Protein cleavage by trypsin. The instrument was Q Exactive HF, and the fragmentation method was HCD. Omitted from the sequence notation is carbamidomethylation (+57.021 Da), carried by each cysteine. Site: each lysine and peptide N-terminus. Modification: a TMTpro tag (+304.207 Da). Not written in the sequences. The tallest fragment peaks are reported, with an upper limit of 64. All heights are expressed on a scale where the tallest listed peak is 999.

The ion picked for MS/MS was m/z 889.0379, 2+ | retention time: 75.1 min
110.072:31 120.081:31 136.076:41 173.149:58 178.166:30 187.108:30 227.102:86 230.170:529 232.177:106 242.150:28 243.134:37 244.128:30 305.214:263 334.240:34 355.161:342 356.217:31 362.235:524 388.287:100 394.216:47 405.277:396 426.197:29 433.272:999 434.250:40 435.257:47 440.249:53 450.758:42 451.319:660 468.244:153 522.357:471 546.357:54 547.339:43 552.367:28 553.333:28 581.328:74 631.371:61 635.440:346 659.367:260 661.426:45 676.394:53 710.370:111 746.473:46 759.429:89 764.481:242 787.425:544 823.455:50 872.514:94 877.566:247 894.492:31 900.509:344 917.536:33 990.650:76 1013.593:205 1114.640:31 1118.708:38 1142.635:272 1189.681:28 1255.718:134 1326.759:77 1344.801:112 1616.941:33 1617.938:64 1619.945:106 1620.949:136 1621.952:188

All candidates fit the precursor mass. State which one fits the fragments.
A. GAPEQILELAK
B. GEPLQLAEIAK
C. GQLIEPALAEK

A fits best.

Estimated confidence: 0.99
Peak identities: 451.32: y1, 522.36: y2, 635.44: y3, 764.48: y4, 877.57: y5, 990.65: y6, 1118.71: y7, 1344.80: y9, 362.24: b1, 433.27: b2, 659.37: b4, 787.43: b5, 900.51: b6, 1013.59: b7, 1142.64: b8, 1255.72: b9, 1326.76: b10, 746.47: y4-H2O, 334.24: a1, 405.28: a2, 631.37: a4, 759.43: a5, 872.51: a6, 1114.64: a8, 227.10: int(PE), 242.15: int(QI), 243.13: int(LE), 355.16: int(PEQ), 356.22: int(ILE), 426.20: int(APEQ), 468.24: int(PEQI), 581.33: int(PEQIL), 710.37: int(PEQILE), 305.21: intact tag